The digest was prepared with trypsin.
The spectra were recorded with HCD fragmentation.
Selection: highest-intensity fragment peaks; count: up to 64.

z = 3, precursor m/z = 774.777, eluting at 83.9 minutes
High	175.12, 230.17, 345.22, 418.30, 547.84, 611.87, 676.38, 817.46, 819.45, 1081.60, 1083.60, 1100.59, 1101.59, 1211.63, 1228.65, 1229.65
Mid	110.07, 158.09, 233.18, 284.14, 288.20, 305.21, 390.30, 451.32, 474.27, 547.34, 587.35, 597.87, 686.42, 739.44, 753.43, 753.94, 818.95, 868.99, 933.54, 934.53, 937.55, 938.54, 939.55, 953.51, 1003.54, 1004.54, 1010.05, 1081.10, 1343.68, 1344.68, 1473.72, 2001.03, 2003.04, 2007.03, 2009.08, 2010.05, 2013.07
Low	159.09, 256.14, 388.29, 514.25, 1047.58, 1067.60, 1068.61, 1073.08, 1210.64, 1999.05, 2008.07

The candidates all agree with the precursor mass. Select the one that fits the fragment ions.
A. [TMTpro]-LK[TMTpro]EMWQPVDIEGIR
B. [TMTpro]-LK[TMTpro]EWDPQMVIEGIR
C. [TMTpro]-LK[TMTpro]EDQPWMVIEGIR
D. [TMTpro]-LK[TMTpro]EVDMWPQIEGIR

The answer is C.

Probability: 90%
Could also be: [TMTpro]-LEK[TMTpro]DQPWMVIEGIR - 10%
Interpreted peaks, assuming the first:
mz,ion
158.09,y1-NH3+
159.09,imm(W)
175.12,y1+
256.14,PW-CO internal
284.14,PW internal
288.20,y2+
305.21,whole tag
345.22,y3+
390.30,a1+
418.30,b1+
474.27,y4+
514.25,PWMV internal
547.84,b4++
587.35,y5+
611.87,b5++
686.42,y6+
753.43,b7++
753.94,b7++ 13C
817.46,y7+
818.95,b8++
1003.54,y8+
1004.54,y8+ 13C
1100.59,y9+
1101.59,y9+ 13C
1210.64,y10-H2O+
1211.63,y10-NH3+
1228.65,y10+
1343.68,y11+